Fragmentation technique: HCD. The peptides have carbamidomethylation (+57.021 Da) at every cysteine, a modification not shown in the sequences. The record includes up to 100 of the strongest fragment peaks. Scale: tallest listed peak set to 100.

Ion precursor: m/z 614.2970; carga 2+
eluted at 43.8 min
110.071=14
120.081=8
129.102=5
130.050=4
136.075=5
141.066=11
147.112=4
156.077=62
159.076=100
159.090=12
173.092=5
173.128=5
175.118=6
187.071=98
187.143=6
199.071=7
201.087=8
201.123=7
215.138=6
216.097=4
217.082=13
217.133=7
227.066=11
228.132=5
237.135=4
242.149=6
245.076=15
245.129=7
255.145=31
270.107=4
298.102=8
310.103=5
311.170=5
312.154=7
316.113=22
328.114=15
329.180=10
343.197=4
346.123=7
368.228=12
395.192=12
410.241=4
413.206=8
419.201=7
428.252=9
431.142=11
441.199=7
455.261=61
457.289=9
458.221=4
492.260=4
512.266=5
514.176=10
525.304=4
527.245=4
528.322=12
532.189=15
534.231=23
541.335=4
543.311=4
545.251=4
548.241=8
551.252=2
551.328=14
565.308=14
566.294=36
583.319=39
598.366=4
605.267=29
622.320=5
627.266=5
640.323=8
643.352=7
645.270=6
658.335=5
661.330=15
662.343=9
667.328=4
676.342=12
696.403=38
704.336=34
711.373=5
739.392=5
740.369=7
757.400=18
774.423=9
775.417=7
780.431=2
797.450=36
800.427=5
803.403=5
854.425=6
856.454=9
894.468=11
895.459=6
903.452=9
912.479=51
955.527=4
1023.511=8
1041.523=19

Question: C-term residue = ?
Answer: H = histidine.

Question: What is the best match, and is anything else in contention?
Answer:
- DAEDTLQSLVH (almost certain, 99%)

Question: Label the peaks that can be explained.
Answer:
ion	m/z
immonium H	110.071
y1	156.077
a2	159.076
internal-AE-CO	173.092
internal-SL-CO	173.128
b2	187.071
internal-TL-CO	187.143
internal-DT-H2O	199.071
internal-AE	201.087
internal-SL	201.123
internal-TL	215.138
internal-QS	216.097
internal-DT	217.082
internal-ED-H2O	227.066
y2-H2O	237.135
internal-LQ	242.149
internal-ED	245.076
y2	255.145
b3-H2O	298.102
internal-LQS-H2O	311.170
b3	316.113
internal-EDT-H2O	328.114
internal-LQS	329.180
internal-TLQ	343.197
internal-EDT	346.123
y3	368.228
internal-QSLV	428.252
b4	431.142
y4	455.261
internal-DTLQ	458.221
b5-H2O	514.176
b5	532.189
y5-H2O	565.308
y5-NH3	566.294
y5	583.319
b6-H2O	627.266
b6	645.270
y6	696.403
y7-NH3	780.431
y7	797.450
y8-H2O	894.468
y8-NH3	895.459
y8	912.479
y9-H2O	1023.511
y9	1041.523

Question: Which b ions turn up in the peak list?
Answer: b2, b3, b4, b5 and b6.

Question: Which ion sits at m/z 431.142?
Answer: m/z: 431.142 | Ion: b4 | Description: the first 4 residues (DAED), charge 1+

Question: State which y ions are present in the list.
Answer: y1, y2, y3, y4, y5, y6, y7, y8 and y9.

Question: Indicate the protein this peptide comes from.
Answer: Tektin-3 (TEKT3, Q9BXF9), residues 440 to 450.